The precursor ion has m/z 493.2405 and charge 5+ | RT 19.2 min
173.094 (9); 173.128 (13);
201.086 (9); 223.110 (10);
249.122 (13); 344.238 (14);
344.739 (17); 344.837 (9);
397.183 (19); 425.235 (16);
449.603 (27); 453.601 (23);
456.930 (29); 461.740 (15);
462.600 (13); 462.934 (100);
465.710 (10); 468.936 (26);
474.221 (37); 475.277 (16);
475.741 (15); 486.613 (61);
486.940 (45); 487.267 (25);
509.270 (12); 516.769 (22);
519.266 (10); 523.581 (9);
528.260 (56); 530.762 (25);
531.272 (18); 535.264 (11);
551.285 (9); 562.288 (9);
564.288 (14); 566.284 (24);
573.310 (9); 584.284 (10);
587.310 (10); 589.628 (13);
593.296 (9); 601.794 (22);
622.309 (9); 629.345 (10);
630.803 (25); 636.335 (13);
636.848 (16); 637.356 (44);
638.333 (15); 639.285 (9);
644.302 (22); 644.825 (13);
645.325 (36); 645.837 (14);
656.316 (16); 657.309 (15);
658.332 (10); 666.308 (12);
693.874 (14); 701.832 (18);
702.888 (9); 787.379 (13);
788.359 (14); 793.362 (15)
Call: KESSSHHPGIAEFPSRGKSSSYS - strong
Calculated mass: 2461.1622 Da | Intensity explained: 23% | Cleavages seen: 7 of 22 | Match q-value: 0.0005 | Protein: Fibrinogen alpha chain (FGA, P02671) | Position in protein: 558-580 | Precursor neutral mass: 2461.166 Da
Annotated peaks: b3^2 (173.09), b7^2 (397.18), b9-NH3^2 (465.71), b9^2 (474.22), y10^2 (528.26), b10^2 (530.76), b11^2 (566.28), y11^2 (601.79), b12^2 (630.80), y12-H2O^2 (657.31), y13^2 (701.83), b15-H2O^2 (787.38), b7 (793.36)

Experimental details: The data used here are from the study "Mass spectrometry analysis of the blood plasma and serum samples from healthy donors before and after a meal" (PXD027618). The biological material was derived from Homo sapiens. Experimental condition: material: blood serum; clinical group: healthy; extract: endogenous peptides (below 10 kDa ultrafiltrate, C18 desalted). The peptides were not produced by a protease digestion step. Mass spectrometer: Q Exactive HF.